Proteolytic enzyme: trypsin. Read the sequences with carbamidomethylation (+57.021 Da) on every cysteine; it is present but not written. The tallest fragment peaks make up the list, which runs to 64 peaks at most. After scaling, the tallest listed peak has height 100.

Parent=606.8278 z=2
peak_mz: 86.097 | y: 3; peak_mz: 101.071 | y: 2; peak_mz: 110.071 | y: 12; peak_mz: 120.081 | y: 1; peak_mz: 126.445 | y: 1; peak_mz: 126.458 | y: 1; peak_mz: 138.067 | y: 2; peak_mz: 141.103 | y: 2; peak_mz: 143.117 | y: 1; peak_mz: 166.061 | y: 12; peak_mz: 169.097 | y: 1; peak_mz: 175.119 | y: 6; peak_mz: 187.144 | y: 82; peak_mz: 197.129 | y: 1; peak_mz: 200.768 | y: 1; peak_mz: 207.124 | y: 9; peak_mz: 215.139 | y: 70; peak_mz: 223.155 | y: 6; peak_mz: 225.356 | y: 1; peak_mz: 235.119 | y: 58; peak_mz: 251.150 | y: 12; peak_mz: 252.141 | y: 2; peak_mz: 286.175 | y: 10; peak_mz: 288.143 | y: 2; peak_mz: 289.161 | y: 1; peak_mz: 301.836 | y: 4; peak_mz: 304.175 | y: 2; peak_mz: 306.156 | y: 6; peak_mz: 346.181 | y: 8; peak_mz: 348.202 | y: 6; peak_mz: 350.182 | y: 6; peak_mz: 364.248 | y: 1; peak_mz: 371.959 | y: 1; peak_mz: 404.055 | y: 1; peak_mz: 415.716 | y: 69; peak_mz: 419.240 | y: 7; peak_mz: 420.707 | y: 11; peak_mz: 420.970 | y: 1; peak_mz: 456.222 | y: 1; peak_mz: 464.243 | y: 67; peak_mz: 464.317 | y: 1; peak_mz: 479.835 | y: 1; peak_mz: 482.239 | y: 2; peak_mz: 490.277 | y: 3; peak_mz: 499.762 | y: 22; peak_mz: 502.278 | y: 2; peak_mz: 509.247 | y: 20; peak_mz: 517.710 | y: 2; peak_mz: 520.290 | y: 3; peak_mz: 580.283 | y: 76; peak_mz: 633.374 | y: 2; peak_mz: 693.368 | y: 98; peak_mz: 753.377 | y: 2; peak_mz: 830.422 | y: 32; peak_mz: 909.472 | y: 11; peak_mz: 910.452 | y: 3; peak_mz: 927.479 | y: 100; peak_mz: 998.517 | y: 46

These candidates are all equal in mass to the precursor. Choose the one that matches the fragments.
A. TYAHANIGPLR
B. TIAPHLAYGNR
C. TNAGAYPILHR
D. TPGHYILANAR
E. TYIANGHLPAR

Answer: B
b and y ions that find a matching peak: 1 for A, 16 for B, 1 for C, 1 for D and 1 for E.

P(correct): 99%
Marked peaks:
- y1, 175.119
- y2, 289.161
- y3, 346.181
- y4, 509.247
- y5, 580.283
- y6, 693.368
- y7, 830.422
- y7++, 415.716
- y8, 927.479
- y8++, 464.243
- y9, 998.517
- y9++, 499.762
- b2, 215.139
- b3, 286.175
- b5, 520.290
- b6, 633.374
- y8-NH3, 910.452
- b2-H2O, 197.129
- b5-H2O, 502.278
- a2, 187.144
- internal AP-CO, 141.103
- internal AP, 169.097
- internal PH-CO, 207.124
- internal HL-CO, 223.155
- internal PH, 235.119
- internal HL, 251.150
- internal APH, 306.156
- internal PHL, 348.202
- internal IAPH, 419.240
- immonium L/I, 86.097
- immonium H, 110.071